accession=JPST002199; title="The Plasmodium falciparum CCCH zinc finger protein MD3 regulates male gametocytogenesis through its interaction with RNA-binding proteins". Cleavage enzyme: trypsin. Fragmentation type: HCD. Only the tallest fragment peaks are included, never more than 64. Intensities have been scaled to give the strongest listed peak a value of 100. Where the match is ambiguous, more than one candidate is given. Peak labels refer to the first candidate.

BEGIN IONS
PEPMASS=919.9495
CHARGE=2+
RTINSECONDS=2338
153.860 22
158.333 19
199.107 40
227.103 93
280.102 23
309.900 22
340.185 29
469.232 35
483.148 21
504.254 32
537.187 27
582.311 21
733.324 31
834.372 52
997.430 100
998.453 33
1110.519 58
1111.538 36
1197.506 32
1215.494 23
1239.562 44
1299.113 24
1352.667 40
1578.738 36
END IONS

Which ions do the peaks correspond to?
y4 (504.254), y6 (733.324), y7 (834.372), y8 (997.430), y9 (1110.519), y10 (1239.562), y13 (1578.738), internal PE-CO (199.107), internal PE (227.103), internal PEL (340.185), internal PELE (469.232), internal PELEL (582.311)

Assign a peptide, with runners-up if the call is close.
{"LFPELELYTNDQNSR": "99%"}

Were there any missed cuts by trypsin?
It has none.

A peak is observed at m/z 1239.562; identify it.
mz=1239.562; ion=y10; description=the last 10 residues (ELYTNDQNSR), charge 1+

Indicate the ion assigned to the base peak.
m/z 997.430 is labelled y8, which refers to the last 8 residues (YTNDQNSR), charge 1+.

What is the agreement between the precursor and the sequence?
That is an error of -0.1 ppm, since the calculated m/z is 919.9496.